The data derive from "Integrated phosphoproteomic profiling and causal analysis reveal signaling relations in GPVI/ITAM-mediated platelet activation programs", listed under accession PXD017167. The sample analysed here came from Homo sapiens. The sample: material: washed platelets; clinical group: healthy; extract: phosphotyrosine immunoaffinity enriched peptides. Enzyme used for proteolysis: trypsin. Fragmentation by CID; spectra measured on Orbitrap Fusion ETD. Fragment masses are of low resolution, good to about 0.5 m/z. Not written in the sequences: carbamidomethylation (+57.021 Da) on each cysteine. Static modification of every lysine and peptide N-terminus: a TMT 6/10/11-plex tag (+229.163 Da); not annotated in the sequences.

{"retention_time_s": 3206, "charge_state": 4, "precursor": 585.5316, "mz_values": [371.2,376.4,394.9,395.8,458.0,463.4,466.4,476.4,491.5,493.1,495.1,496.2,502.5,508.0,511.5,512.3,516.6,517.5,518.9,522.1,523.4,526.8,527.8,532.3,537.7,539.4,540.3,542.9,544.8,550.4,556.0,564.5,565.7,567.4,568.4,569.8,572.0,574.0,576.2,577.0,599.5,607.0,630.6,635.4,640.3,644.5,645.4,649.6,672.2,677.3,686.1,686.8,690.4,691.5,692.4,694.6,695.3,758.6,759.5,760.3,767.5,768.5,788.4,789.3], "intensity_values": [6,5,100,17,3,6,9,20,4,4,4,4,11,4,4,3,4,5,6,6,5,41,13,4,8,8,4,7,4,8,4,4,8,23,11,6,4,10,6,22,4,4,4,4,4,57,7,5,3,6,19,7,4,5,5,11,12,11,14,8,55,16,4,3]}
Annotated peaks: 376.4 [y1+ +K], 523.4 [y2+ +M[+15.9949]], 691.5 [y4+ +PA], 788.4 [y5+ +P], 394.9 [y5++], 476.4 [y6++ +Y], 526.8 [y7++ +T], 644.5 [b9++], 686.1 [b10-H2O++], 767.5 [b11-H2O++]
Candidates:
- GQESEY[+79.9663]GNITYPPAM[+15.9949]K 98%
Calculated mass: 2338.0958 Da; Matched intensity: 44%; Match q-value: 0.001; Species: Homo sapiens; Stretches of unproven order: G1-I9, P13-A14